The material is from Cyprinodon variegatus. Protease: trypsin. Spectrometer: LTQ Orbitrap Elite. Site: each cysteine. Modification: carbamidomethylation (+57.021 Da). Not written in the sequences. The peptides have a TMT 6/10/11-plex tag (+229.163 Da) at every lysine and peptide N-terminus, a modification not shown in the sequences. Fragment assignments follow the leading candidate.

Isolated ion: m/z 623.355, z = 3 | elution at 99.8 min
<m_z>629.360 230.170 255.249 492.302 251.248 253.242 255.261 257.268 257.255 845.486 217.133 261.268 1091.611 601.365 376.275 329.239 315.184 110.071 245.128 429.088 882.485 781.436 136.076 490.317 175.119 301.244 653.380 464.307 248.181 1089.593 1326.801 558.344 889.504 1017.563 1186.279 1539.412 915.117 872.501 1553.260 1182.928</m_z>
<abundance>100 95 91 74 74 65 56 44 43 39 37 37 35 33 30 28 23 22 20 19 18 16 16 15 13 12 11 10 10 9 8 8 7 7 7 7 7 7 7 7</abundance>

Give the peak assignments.
ion	m/z
y1+ +K	376.275
y2+ +N	490.317
y3+ +Y	653.380
y5+ +GA	781.436
y6+ +T	882.485
b1+ +V	329.239
b2+ +Y	492.302
b3+ +H	629.360
b3++	315.184
a1+	301.244
a2+	464.307
a3+	601.365
Imm-H	110.071
Imm-Y	136.076
cleaved tag	230.170

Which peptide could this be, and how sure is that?
VYHPFITGAYNK
Confidence in the match: confident, 99%
Alternative assignments: none

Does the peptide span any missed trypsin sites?
None were missed.

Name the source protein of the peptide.
Vigilin (A0A3Q2GMX5), residues 233 to 244.

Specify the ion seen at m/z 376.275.
m/z: 376.275 | Ion: y1+ | Description: the last residue (K), charge 1+

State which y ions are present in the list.
y1, y2, y3, y5 and y6.